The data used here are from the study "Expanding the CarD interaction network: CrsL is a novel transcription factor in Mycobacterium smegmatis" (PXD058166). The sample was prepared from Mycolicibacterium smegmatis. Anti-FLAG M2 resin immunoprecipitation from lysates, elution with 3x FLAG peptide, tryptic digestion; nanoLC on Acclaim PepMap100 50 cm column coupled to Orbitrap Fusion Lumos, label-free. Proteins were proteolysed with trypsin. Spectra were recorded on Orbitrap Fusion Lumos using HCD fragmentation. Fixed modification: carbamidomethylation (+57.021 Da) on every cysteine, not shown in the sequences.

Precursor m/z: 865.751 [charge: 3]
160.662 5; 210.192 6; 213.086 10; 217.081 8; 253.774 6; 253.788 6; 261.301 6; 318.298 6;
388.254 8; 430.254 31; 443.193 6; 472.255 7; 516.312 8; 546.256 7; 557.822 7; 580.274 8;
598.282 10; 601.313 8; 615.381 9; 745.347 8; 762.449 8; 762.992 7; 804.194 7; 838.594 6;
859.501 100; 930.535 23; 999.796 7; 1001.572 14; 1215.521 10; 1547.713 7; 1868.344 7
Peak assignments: [(213.086, "int PD"), (217.081, "int SE"), (388.254, "y3"), (430.254, "y7²⁺"), (472.255, "int PFVQ"), (516.312, "y4"), (546.256, "int PDSVF"), (580.274, "b7-H2O"), (598.282, "b7"), (615.381, "y5"), (745.347, "b8"), (762.449, "y6"), (859.501, "y7"), (930.535, "y8"), (1001.572, "y9"), (1215.521, "b12")]
Peptide: GAAPDSVFYSGYYSEAAPFVQQLK
Estimated confidence: 0.90
Modifications: none | Formula: C121H171N27O37 | Calculated mass: 2594.2329 Da | Matched intensity: 74% | Cleavages seen: 10 of 23 | Neutral mass: 2594.231 Da | Residues whose order the peaks leave open: G1-V7, Y9-Y12, Y13-E15, Q22-K24